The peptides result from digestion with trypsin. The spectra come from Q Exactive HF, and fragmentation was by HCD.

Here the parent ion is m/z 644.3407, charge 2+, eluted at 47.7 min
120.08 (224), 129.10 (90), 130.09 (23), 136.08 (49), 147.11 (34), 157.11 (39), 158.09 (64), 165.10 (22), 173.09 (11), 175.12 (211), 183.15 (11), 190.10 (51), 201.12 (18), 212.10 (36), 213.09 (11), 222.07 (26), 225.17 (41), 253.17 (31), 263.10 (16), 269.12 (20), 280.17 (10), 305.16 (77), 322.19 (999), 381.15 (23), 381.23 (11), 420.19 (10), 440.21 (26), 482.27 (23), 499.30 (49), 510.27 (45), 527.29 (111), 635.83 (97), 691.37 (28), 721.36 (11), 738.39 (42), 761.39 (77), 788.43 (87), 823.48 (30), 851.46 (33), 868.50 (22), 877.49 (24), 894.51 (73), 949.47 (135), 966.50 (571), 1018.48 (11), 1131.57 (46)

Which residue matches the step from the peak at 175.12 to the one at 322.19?
With a residue mass of 147.07, phenylalanine (F) matches the gap of 147.07.

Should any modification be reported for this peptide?
None to report.

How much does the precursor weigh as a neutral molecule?
1286.667 Da, the result of (m/z minus 1.00728) times 2.

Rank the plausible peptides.
RLQEPNLDFR
Certainty: secure

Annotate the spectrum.
322.19: y2; 966.50: b8; 120.08: immonium F; 175.12: y1; 949.47: b8-NH3; 527.29: b4; 635.83: precursor-NH3++; 761.39: y6; 305.16: y2-NH3; 158.09: y1-NH3; 499.30: a4; 1131.57: y9; 510.27: b4-NH3; 738.39: b6; 157.11: y1-H2O; 212.10: int. PN; 851.46: b7; 253.17: b2-NH3; 823.48: a7; 440.21: int. PNLD; 263.10: int. DF; 381.23: b3-NH3; 721.36: b6-NH3; 1018.48: y8; 420.19: y3-NH3

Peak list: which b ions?
b4, b6, b7 and b8.

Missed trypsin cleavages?
Cleavage did not occur after R1; the total is 1.

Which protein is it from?
MKIAA0225 protein (Nup205, Q6ZQG1), residues 1995 to 2004.